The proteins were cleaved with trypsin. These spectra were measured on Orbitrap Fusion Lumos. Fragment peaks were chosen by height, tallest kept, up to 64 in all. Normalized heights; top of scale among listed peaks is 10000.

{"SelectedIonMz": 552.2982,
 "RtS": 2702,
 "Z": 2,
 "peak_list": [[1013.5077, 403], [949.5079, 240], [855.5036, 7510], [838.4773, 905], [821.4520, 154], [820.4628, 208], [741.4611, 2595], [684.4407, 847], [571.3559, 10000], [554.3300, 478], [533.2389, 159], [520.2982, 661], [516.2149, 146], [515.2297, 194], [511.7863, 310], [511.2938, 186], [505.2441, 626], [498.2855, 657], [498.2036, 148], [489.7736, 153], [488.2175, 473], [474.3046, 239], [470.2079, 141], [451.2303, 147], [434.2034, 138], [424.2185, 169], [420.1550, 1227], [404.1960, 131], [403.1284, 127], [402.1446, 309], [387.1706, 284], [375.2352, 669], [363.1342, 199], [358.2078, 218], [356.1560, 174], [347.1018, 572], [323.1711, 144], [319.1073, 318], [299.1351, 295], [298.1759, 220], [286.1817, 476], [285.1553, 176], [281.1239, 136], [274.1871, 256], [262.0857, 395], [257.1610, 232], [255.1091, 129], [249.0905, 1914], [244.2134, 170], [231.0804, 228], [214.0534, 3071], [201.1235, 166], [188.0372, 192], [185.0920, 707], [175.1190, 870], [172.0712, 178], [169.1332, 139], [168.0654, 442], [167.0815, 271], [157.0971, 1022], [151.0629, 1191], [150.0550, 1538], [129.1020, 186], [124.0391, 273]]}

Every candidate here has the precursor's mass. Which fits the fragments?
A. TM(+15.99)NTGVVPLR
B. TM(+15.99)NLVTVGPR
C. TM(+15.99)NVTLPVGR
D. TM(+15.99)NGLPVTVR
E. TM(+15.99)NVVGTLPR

Choice D (TM(+15.99)NGLPVTVR). The number of matched b and y ions is 5 for A, 5 for B, 5 for C, 13 for D and 5 for E.

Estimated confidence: 0.99
Interpreted peaks: 175.1190 = y1 | 274.1871 = y2 | 375.2352 = y3 | 474.3046 = y4 | 571.3559 = y5 | 286.1817 = y5^2+ | 684.4407 = y6 | 741.4611 = y7 | 855.5036 = y8 | 249.0905 = b2 | 363.1342 = b3 | 420.1550 = b4 | 533.2389 = b5 | 257.1610 = y2-NH3 | 358.2078 = y3-NH3 | 554.3300 = y5-NH3 | 838.4773 = y8-NH3 | 185.0920 = b2-CH4SO | 231.0804 = b2-H2O | 299.1351 = b3-CH4SO | 356.1560 = b4-CH4SO | 402.1446 = b4-H2O | 403.1284 = b4-NH3 | 515.2297 = b5-H2O | 516.2149 = b5-NH3 | 505.2441 = a5 | 520.2982 = precursor-CH4SO^2+ | 172.0712 = internal NG | 201.1235 = internal VT | 262.0857 = internal M(+15.99)N | 285.1553 = internal NGL | 298.1759 = internal PVT | 319.1073 = internal M(+15.99)NG